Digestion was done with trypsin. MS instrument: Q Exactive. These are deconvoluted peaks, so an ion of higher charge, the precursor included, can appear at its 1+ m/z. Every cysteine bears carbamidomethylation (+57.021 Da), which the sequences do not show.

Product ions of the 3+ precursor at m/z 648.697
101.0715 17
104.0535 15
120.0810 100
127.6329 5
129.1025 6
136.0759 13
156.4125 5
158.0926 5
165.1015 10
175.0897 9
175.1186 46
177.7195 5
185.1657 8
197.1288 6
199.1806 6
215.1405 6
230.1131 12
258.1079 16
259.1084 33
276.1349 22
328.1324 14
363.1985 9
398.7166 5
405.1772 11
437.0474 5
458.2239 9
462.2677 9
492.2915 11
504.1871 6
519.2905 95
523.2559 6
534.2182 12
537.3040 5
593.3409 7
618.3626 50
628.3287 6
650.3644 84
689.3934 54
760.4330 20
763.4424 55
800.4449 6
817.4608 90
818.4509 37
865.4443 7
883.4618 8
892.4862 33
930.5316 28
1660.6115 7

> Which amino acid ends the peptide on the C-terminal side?
Residue: arginine (R).

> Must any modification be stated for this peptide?
No modifications to list.

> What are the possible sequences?
1. VTQEIGVSSILGAAVGVTSR (prob. 99%)

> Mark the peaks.
101.0715 Q immonium | 158.0926 y1-NH3 | 175.1186 y1 | 230.1131 int(TQ) | 258.1079 int(QE) | 363.1985 y3 | 458.2239 b4 | 462.2677 y4 | 519.2905 y5 | 618.3626 y6 | 628.3287 b6 | 650.3644 y14-NH3^2 | 689.3934 y7 | 760.4330 y8 | 817.4608 y9 | 883.4618 b9-H2O | 930.5316 y10